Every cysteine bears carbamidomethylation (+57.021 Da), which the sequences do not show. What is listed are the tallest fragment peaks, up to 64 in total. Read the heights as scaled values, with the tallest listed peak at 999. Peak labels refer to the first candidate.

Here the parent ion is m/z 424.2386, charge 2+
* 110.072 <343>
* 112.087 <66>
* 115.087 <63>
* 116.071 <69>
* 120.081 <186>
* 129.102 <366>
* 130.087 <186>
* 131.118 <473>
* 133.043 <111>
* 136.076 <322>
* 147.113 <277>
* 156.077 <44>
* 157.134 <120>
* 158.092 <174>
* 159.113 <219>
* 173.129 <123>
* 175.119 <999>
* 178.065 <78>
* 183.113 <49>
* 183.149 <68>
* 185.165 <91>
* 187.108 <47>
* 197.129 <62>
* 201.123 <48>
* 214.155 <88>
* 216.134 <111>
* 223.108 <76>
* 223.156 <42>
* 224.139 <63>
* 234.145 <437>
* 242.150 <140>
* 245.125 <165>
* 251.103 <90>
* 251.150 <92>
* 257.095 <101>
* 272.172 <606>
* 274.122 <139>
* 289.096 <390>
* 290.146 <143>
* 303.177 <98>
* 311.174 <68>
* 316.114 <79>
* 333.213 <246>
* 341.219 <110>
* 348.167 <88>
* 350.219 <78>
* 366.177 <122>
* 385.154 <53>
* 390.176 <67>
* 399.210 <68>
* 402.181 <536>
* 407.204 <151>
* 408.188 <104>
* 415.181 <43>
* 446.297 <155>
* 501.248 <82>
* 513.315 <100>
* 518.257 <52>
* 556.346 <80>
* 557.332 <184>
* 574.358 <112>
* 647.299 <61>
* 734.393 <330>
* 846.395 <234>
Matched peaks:
129.102 y1-H2O+
130.087 y1-NH3+
133.043 imm(C(cam))
147.113 y1+
216.134 y2-H2O+
234.145 y2+
274.122 b2+
333.213 y3+
341.219 internal QLV
385.154 b3-NH3+
402.181 b3+
446.297 y4+
501.248 internal CQLV
556.346 y5-H2O+
557.332 y5-NH3+
574.358 y5+
734.393 y6+
Proposed peptide: LCQLVSK (confidence 0.99)
Modifications: only the fixed ones | Elemental formula: C36H66N10O11S | Theoretical neutral mass: 846.4633 Da | Intensity explained: 33% | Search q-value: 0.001 | Observed mass: 846.463 Da | Stretches of unproven order: none

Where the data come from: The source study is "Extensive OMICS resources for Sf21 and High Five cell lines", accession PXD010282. Species listed for the study: Spodoptera frugiperda and Trichoplusia ni. Sample conditions: strain: Sf21; material: cells; extract: tryptic peptides, high pH reversed-phase prefractionated; method: MaxQuant Andromeda peak list, HCD FTMS. Proteins were subjected to digestion with trypsin. Note that fragments of known charge are reported as if singly charged.